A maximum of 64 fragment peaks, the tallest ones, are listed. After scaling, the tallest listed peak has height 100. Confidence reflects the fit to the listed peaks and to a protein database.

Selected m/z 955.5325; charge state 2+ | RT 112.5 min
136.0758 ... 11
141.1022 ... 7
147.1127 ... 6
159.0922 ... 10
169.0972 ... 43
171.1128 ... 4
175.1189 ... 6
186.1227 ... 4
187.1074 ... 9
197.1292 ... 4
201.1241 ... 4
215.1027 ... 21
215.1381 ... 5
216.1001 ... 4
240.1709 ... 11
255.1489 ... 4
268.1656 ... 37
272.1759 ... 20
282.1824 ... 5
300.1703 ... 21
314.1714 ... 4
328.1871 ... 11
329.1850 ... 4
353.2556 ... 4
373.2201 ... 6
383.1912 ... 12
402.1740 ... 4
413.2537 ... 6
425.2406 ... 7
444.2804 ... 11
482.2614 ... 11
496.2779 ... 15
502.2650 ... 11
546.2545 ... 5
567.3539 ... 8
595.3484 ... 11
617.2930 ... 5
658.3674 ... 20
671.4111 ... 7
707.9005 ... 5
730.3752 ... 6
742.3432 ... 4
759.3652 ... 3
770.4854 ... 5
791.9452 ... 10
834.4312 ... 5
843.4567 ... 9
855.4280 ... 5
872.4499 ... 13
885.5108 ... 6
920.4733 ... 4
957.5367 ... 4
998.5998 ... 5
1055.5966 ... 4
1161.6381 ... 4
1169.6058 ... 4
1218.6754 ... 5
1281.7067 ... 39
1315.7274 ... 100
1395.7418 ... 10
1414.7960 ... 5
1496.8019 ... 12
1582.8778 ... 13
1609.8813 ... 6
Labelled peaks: 136.0758: imm(Y), 141.1022: int(PA-CO), 147.1127: y1, 169.0972: int(PA), 171.1128: int(AV), 187.1074: a2, 197.1292: int(VP), 201.1241: int(SL), 215.1027: b2, 268.1656: int(PAV), 282.1824: int(LPA), 328.1871: b3, 425.2406: b4, 444.2804: y4, 496.2779: b5, 546.2545: int(PGYLD), 567.3539: a6, 595.3484: b6, 658.3674: y12++, 671.4111: y6, 707.9005: y13++, 770.4854: y7, 791.9452: y15++, 885.5108: y8, 998.5998: y9, 1218.6754: y11, 1315.7274: y12, 1414.7960: y13, 1582.8778: y15
ID: DVLPAVPGYLDVNLPSLK (confident)
Modified residues: none; Elemental formula: C89H144N20O26; Matched intensity: 59%; Cleavages seen: 12 of 17; Residues whose order the peaks leave open: D1-V2, G8-Y9, N13-L14, P15-L17

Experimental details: enzyme=trypsin.